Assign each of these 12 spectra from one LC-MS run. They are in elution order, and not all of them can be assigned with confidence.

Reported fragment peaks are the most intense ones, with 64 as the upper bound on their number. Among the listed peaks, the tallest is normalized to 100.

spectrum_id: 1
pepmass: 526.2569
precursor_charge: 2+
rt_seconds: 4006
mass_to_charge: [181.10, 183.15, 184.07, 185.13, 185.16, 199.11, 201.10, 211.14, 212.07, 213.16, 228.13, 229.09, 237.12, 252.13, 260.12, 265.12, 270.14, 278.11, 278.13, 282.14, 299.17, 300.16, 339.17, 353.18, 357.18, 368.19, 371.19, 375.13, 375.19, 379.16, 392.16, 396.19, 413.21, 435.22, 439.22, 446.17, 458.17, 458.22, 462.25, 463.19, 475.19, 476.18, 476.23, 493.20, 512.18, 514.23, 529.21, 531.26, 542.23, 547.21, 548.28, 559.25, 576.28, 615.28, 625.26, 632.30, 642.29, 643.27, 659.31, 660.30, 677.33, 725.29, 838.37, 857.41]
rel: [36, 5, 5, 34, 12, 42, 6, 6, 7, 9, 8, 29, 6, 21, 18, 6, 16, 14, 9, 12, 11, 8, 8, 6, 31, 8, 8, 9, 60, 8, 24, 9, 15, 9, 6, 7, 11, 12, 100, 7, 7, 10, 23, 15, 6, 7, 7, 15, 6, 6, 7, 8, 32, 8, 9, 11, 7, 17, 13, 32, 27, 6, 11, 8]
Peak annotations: 185.13: b2, 252.13: internal PTA-H2O, 260.12: y3-H2O, 270.14: internal PTA, 278.13: y3, 282.14: b3-NH3, 299.17: b3, 300.16: internal TPT, 357.18: y4-H2O, 371.19: internal TPTA, 375.19: y4, 379.16: internal NYT, 392.16: internal NNY, 396.19: b4-NH3, 413.21: b4, 458.22: y5-H2O, 476.23: y5, 493.20: internal NNYT, 548.28: a5, 559.25: b5-NH3, 576.28: b5, 659.31: b6-H2O, 660.30: b6-NH3, 677.33: b6, 857.41: b8-H2O
Rank 1: ALNNYTPTAS
Match confidence: 99%
Chemical formula: C45H70N12O17; Precursor error: +1.0 ppm; Organism: Chlorobaculum tepidum

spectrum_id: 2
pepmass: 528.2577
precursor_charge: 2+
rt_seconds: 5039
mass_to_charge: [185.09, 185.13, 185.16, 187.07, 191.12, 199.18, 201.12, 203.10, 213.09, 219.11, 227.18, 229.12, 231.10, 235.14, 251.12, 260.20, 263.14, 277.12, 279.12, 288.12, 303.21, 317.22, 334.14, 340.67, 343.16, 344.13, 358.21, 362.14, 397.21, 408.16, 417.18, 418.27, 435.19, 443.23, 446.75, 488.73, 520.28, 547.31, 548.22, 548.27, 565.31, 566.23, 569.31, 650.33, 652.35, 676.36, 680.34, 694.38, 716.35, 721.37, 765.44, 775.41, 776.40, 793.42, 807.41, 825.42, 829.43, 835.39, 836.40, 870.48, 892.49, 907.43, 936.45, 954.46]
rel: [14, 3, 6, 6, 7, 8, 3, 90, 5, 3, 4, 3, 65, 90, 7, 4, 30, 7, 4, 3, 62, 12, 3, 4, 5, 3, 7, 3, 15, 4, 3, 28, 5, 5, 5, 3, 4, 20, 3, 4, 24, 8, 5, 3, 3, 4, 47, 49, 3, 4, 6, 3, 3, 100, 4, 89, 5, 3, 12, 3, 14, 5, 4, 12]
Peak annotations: 201.12: y4-NH3(2+), 203.10: a2, 213.09: b2-H2O, 231.10: b2, 251.12: internal MF-CO, 260.20: y2, 277.12: internal FE, 279.12: internal MF, 288.12: internal ETG, 317.22: y3, 334.14: a3, 344.13: b3-H2O, 362.14: b3, 408.16: internal EMF, 418.27: y4, 435.19: internal FETG, 547.31: y5, 676.36: y6-H2O, 694.38: y6, 807.41: y7-H2O, 825.42: y7, 936.45: y8-H2O, 954.46: y8
Rank 1: TEMFETGIK
Match confidence: 99%
Chemical formula: C46H74N10O16S; Precursor error: +0.3 ppm; Organism: Chlorobaculum tepidum

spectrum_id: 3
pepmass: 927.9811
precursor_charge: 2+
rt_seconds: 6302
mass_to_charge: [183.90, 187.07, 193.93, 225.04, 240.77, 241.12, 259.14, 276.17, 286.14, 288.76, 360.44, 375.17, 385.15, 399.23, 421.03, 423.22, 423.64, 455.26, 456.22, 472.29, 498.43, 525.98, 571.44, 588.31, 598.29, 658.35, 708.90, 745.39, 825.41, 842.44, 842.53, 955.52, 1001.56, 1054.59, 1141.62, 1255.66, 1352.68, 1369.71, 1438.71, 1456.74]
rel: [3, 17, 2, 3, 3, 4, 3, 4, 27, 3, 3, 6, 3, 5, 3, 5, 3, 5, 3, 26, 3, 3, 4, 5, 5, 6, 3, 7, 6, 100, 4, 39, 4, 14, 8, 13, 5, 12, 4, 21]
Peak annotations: 187.07: b2, 259.14: y2-NH3, 276.17: y2, 286.14: b3, 399.23: b4, 455.26: y4-NH3, 472.29: y4, 658.35: y6, 745.39: y7, 825.41: y8-NH3, 842.44: y8, 955.52: y9, 1054.59: y10, 1141.62: y11, 1255.66: y12, 1352.68: y13-NH3, 1369.71: y13, 1456.74: y14
Rank 1: DAVLSNNSVLPSGEPVTR
Match confidence: 99%
Chemical formula: C78H131N23O29; Precursor error: -0.4 ppm; Organism: Chlorobaculum tepidum

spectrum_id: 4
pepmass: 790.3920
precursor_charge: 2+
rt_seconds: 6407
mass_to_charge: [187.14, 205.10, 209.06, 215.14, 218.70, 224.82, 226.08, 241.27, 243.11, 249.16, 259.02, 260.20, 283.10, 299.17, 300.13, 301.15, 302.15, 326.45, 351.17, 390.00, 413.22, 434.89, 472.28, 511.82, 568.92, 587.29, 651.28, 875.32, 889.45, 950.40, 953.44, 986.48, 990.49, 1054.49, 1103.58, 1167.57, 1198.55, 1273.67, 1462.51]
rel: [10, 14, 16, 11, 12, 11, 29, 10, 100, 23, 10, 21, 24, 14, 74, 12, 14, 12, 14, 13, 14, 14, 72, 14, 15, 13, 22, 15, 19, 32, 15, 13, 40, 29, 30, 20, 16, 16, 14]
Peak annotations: 187.14: internal IT-CO, 215.14: internal IT, 226.08: b2-NH3, 243.11: b2, 260.20: y2, 283.10: b3-NH3, 299.17: internal QGI, 300.13: b3, 413.22: b4, 472.28: y4, 889.45: y8-CH4SO, 953.44: y8, 990.49: y9-CH4SO, 1054.49: y9, 1103.58: y10-CH4SO, 1167.57: y10, 1273.67: y12-CH4SO
Rank 1: NQGIITGNYM[Oxidation]PDLK
Match confidence: 99%
Chemical formula: C68H110N18O23S; Precursor error: -1.1 ppm; Organism: Chlorobaculum tepidum

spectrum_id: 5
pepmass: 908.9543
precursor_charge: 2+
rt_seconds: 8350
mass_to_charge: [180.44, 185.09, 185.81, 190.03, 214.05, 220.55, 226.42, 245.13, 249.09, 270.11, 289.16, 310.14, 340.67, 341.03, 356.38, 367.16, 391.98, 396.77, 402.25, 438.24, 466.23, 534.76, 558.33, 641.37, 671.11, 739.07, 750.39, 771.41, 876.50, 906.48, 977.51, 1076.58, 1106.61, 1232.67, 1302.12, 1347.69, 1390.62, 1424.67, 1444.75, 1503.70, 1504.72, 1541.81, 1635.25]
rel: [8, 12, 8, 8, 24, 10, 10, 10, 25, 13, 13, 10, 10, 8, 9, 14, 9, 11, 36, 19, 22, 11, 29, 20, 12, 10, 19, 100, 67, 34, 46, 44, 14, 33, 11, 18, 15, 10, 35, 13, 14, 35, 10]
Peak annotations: 270.11: internal PDG, 310.14: internal PPD, 367.16: internal PPDG, 466.23: internal PPDGV, 750.39: y7, 771.41: y16(2+), 906.48: y9, 977.51: y10, 1076.58: y11, 1232.67: y13, 1347.69: y14, 1444.75: y15, 1541.81: y16
Rank 1: M[Oxidation]QPPDGVVAGVVNAFGSR
Match confidence: 90%
Chemical formula: C78H125N23O25S; Precursor error: +0.2 ppm; Organism: Chlorobaculum tepidum

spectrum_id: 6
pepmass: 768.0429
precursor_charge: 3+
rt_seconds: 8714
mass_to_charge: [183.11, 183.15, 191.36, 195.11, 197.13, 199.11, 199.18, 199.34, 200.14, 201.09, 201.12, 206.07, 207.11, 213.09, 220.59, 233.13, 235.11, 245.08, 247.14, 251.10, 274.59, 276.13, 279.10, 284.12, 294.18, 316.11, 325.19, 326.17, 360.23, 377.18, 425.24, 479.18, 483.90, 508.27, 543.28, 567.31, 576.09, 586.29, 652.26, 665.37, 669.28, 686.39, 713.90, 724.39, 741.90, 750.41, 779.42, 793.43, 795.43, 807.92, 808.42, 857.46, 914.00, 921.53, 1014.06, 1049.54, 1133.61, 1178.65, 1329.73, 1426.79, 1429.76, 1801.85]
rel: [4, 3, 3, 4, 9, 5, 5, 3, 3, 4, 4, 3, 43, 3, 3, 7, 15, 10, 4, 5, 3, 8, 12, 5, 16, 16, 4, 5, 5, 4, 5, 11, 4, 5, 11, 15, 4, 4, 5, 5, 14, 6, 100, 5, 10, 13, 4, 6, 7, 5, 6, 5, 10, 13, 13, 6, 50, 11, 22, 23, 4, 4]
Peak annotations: 195.11: internal PP, 197.13: internal PV, 200.14: internal KA, 201.09: internal EA, 207.11: a2, 213.09: internal PD, 235.11: b2, 245.08: internal DE, 251.10: internal YD-CO, 279.10: internal YD, 294.18: internal PPV, 316.11: internal DEA, 479.18: internal YDEA, 508.27: y3, 567.31: y9(2+), 665.37: y11(2+), 713.90: y12(2+), 793.43: y6, 795.43: y13(2+), 921.53: y7, 1133.61: y9, 1329.73: y11, 1426.79: y12
Rank 1: AYYDEAYPPVPDKATLFWR
Match confidence: 90%
Chemical formula: C111H152N24O30; Precursor error: -1.6 ppm; Organism: Chlorobaculum tepidum

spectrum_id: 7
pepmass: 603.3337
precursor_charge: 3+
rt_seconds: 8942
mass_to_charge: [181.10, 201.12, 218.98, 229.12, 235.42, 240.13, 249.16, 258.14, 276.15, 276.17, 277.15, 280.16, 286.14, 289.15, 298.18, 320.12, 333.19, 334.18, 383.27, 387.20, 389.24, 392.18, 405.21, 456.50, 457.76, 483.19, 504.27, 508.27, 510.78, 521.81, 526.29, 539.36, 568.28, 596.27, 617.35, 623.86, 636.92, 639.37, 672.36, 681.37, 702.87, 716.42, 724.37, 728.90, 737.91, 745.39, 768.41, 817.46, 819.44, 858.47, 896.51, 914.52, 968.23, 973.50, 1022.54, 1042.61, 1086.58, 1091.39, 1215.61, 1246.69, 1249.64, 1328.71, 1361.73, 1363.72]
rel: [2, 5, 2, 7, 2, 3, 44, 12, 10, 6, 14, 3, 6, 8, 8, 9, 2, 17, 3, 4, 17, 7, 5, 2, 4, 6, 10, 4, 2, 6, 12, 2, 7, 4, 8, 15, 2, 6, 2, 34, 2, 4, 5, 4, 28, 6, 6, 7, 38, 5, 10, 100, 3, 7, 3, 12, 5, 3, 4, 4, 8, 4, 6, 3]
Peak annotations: 201.12: internal TV, 229.12: internal LD, 249.16: internal IY-CO, 258.14: y2-H2O, 276.15: y2, 276.17: internal FK, 277.15: internal IY, 280.16: internal PTV-H2O, 286.14: internal LDG, 298.18: internal PTV, 320.12: internal DGF, 333.19: internal GFK, 334.18: b3, 389.24: y3, 392.18: internal YLD, 457.76: y8(2+), 504.27: y4, 521.81: y9(2+), 526.29: internal PTVID, 617.35: y5, 623.86: y11(2+), 639.37: internal PTVIDL, 672.36: y12-H2O(2+), 681.37: y12(2+), 716.42: y6, 728.90: y13-H2O(2+), 737.91: y13(2+), 817.46: y7, 819.44: y14(2+), 896.51: y8-H2O, 914.52: y8, 1042.61: y9, 1246.69: y11, 1361.73: y12
Rank 1: GIYLDGFKPTVIDLEK
Match confidence: 99%
Chemical formula: C85H134N18O25; Precursor error: +1.4 ppm; Organism: Chlorobaculum tepidum

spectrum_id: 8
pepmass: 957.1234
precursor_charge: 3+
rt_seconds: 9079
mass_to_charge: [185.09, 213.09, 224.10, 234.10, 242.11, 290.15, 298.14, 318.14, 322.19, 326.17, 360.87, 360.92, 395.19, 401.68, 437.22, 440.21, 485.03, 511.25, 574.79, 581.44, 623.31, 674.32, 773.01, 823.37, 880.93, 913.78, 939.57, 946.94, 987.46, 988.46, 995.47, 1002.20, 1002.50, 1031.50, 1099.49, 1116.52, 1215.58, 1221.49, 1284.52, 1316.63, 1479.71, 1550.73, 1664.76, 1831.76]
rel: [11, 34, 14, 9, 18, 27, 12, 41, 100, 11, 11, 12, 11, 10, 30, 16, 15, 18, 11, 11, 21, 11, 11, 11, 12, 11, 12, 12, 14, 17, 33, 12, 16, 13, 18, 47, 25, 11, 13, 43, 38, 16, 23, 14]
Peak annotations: 185.09: internal SP, 213.09: internal PD, 224.10: internal GSP-H2O, 242.11: internal GSP, 318.14: internal PGY, 322.19: y2, 326.17: internal LPD, 437.22: y3, 440.21: internal PDLN, 511.25: internal YFSL, 623.31: y5, 674.32: internal PDLNAY, 880.93: y15-NH3(2+), 946.94: y16(2+), 988.46: y8, 995.47: y17(2+), 1099.49: y9-NH3, 1116.52: y9, 1215.58: y10, 1316.63: y11, 1479.71: y12, 1550.73: y13, 1664.76: y14
Rank 1: AGSPGYFSLPDLNAYTVQNNHSVDFR
Match confidence: 90%
Chemical formula: C128H185N35O41; Precursor error: +0.6 ppm; Organism: Chlorobaculum tepidum

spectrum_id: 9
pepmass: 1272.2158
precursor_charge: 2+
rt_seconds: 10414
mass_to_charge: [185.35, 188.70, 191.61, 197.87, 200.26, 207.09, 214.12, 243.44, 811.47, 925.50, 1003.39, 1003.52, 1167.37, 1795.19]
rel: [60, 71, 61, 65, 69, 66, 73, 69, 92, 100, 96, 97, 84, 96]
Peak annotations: 811.47: b8, 925.50: y9
Rank 1: SLGINVNLAPVVDLNVNPSNPVIGK
Match confidence: 60%

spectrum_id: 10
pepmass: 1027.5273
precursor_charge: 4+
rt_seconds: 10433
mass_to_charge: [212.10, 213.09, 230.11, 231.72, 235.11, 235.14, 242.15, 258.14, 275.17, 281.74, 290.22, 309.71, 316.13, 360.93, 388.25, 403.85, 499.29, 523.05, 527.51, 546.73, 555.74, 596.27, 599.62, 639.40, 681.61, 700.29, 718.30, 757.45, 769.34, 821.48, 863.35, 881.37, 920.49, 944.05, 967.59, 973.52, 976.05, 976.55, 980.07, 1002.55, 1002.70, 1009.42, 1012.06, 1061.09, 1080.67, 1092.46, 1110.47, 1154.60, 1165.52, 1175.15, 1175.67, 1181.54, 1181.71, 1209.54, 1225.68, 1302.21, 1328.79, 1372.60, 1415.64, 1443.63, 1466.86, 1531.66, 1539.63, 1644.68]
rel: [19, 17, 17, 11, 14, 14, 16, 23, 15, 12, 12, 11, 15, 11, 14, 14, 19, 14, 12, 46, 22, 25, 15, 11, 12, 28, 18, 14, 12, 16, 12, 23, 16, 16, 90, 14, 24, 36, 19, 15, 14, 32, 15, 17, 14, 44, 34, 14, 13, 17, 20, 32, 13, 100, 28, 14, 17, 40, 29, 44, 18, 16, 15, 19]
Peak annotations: 212.10: internal QT-H2O, 213.09: b2-H2O, 230.11: internal QT, 235.11: internal YA, 242.15: internal LQ, 258.14: y2-NH3, 275.17: y2, 316.13: internal APM[Oxidation], 388.25: y3, 499.29: y4-NH3, 546.73: b9-H2O(2+), 555.74: b9(2+), 596.27: b10-H2O(2+), 700.29: b6-H2O, 718.30: b6, 757.45: y6, 863.35: b7-H2O, 881.37: b7, 944.05: y17-CH4SO(2+), 967.59: y8, 976.05: y17(2+), 976.55: y17(2+) 13C, 1002.55: y18-H2O(2+), 1009.42: b8, 1061.09: y19(2+), 1080.67: y9, 1092.46: b9-H2O, 1110.47: b9, 1181.54: a10, 1181.71: y10, 1209.54: b10, 1328.79: y11, 1372.60: b11, 1415.64: a12, 1443.63: b12
Rank 1: ETDRTDYQTVYASQTGAVVAPM[Oxidation]AGLHFTIPLLQQLQK
Match confidence: 90%
Chemical formula: C182H288N48O58S; Precursor error: +0.4 ppm; Organism: Chlorobaculum tepidum

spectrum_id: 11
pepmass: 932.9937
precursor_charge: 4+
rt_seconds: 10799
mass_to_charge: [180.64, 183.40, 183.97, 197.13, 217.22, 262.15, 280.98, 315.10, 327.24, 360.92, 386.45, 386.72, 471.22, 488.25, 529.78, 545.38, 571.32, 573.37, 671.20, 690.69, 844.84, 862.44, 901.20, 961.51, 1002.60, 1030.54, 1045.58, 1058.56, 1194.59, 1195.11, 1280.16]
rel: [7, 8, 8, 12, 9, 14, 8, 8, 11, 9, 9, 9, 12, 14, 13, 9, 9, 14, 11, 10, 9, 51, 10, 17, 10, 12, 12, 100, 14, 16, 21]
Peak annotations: 197.13: internal PV, 262.15: y2, 327.24: b3, 471.22: y4-NH3, 488.25: y4, 529.78: y10(2+), 545.38: a5, 571.32: b11-NH3(2+), 573.37: b5, 862.44: y8, 961.51: y9, 1030.54: b19(2+), 1045.58: b10, 1058.56: y10, 1194.59: b22(2+)
Rank 1: KVVFVGSVNDITADDLRTEAEQLGIPVGGFLPESR
Match confidence: 90%
Chemical formula: C165H266N44O54; Precursor error: +1.0 ppm; Organism: Chlorobaculum tepidum

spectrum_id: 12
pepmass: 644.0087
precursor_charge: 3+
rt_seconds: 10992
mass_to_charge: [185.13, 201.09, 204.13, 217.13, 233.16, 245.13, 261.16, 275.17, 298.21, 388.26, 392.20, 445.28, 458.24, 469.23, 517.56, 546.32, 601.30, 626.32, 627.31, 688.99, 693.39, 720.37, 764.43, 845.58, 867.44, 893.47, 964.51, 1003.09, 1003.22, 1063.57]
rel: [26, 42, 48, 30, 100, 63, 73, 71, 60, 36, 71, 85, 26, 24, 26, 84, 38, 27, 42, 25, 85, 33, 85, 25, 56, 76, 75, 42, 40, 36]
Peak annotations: 185.13: internal LA, 201.09: internal AE, 204.13: y2, 217.13: internal PF-CO, 233.16: a2, 245.13: internal PF, 261.16: b2, 275.17: y3, 388.26: y4, 392.20: internal PFF, 445.28: y5, 458.24: b4-H2O, 546.32: y6, 693.39: y7, 720.37: b6, 764.43: y8, 867.44: b7, 893.47: y9, 964.51: y10, 1063.57: y11
Rank 1: FLSQPFFVAEAFTGLAGK
Match confidence: 99%
Chemical formula: C94H136N20O24; Precursor error: +0.3 ppm; Organism: Chlorobaculum tepidum

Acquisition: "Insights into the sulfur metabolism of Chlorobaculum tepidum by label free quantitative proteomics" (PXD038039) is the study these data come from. Sample: Chlorobaculum tepidum TLS. Sample conditions: material: whole cell lysate; time: 40 hours post incubation. Proteolysis was carried out with trypsin. Fragmentation method: HCD.